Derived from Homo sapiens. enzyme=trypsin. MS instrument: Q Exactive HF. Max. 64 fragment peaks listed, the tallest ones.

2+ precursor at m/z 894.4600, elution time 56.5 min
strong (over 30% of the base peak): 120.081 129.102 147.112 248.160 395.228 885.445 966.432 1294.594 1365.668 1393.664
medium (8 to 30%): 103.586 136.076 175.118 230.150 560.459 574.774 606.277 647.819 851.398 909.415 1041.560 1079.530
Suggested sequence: unassigned
Precursor neutral mass: 1786.905 Da